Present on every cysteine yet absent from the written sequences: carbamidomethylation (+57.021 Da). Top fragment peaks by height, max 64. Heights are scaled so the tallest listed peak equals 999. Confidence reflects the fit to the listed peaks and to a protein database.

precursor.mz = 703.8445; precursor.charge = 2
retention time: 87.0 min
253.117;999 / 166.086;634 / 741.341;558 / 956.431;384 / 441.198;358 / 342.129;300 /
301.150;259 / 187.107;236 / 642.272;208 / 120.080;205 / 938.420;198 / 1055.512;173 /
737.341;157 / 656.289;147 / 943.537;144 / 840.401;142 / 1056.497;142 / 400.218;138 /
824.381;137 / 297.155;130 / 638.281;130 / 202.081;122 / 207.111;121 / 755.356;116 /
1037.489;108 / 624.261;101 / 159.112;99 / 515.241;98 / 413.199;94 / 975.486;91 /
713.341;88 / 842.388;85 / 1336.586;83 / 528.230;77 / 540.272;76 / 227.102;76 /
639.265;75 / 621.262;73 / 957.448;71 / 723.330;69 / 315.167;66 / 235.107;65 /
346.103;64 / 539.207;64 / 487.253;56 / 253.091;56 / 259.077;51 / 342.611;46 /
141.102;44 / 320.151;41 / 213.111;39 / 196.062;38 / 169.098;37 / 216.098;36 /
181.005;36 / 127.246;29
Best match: VSQPEDVSNVVSF - confident
Elemental formula: C61H95N15O23
Precursor mass error: +1.4 ppm
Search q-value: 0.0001
Precursor neutral mass: 1405.674 Da
Peptide ends: one end was not made by the enzyme
Order taken from the database: V1-S2, P4-D6
Annotation:
253.117;999 "y2" / 166.086;634 "y1" / 741.341;558 "?" / 956.431;384 "b9" / 441.198;358 "internal PEDV" / 342.129;300 "internal PED" /
301.150;259 "internal VSN" / 187.107;236 "b2" / 642.272;208 "internal PEDVSN" / 120.080;205 "immonium F" / 938.420;198 "b9-H2O" / 1055.512;173 "b10" /
737.341;157 "b7-H2O" / 656.289;147 "b6" / 943.537;144 "?" / 840.401;142 "?" / 1056.497;142 "?" / 400.218;138 "internal VSNV" /
824.381;137 "b8-H2O" / 297.155;130 "b3-H2O" / 638.281;130 "b6-H2O" / 202.081;122 "internal SN" / 207.111;121 "?" / 755.356;116 "b7" /
1037.489;108 "b10-H2O" / 624.261;101 "?" / 159.112;99 "a2" / 515.241;98 "?" / 413.199;94 "?" / 975.486;91 "?" /
713.341;88 "?" / 842.388;85 "b8" / 1336.586;83 "?" / 528.230;77 "internal PEDVS" / 540.272;76 "?" / 227.102;76 "internal PE" /
639.265;75 "b6-NH3" / 621.262;73 "?" / 957.448;71 "?" / 723.330;69 "?" / 315.167;66 "b3" / 235.107;65 "y2-H2O" /
346.103;64 "?" / 539.207;64 "?" / 487.253;56 "?" / 253.091;56 "?" / 259.077;51 "?" / 342.611;46 "?" /
141.102;44 "?" / 320.151;41 "?" / 213.111;39 "?" / 196.062;38 "?" / 169.098;37 "b2-H2O" / 216.098;36 "internal SQ" /
181.005;36 "?" / 127.246;29 "?"

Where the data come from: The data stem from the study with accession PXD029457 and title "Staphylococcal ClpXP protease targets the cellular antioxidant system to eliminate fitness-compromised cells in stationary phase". The analysed material came from Staphylococcus aureus. 100 µg protein reduced (DTT), alkylated (iodoacetamide), trypsin digested, C18 cleaned; 500 ng on 50 cm PepMap C18 nanoLC, 155 min gradient; Orbitrap Fusion Lumos DDA, HCD, MS1 120k, MS2 30k. Enzymatic digestion was performed using trypsin. Data were collected on Orbitrap Fusion Lumos.